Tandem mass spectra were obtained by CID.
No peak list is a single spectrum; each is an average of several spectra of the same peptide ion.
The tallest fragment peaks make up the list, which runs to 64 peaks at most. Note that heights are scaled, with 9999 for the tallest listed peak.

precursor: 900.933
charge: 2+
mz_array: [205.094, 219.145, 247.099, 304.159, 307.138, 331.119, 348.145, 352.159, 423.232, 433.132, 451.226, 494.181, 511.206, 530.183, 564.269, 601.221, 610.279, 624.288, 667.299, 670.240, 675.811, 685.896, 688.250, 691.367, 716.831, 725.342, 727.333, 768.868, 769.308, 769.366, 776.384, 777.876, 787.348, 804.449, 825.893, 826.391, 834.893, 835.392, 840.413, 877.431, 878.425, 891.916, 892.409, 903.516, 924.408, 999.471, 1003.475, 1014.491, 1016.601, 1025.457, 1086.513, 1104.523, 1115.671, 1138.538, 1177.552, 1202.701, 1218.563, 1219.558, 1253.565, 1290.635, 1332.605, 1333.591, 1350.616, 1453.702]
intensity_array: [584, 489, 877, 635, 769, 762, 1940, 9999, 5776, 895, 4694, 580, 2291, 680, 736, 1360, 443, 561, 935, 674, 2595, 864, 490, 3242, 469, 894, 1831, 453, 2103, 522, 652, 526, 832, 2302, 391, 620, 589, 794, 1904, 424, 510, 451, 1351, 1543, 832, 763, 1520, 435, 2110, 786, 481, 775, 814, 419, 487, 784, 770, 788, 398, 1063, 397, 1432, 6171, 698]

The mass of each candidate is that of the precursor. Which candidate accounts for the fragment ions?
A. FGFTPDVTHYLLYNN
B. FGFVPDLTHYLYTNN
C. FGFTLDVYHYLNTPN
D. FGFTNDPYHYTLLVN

Answer: B
Matched ions (b and y): 6 for A, 23 for B, 4 for C and 4 for D.

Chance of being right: 0.99
Peaks accounted for:
205.094,b2
247.099,y2
304.159,internal-GFV
331.119,y3-NH3
348.145,y3
352.159,b3
423.232,a4
451.226,b4
494.181,y4-NH3
511.206,y4
564.269,internal-PDLTH
624.288,y5
667.299,y11-NH3^2
675.811,y11^2
716.831,y12-NH3^2
725.342,y12^2
727.333,internal-PDLTHY
768.868,b13-H2O^2
769.366,b13-H2O^2+i
776.384,b7
777.876,b13^2
787.348,y6
825.893,b14-H2O^2
826.391,b14-NH3^2
834.893,b14^2
835.392,b14^2+i
877.431,b8
891.916,precursor-H2O^2
892.409,precursor-NH3^2
924.408,y7
1014.491,b9
1025.457,y8
1138.538,y9
1177.552,b10
1253.565,y10
1290.635,b11
1332.605,y11-H2O
1333.591,y11-NH3
1350.616,y11
1453.702,b12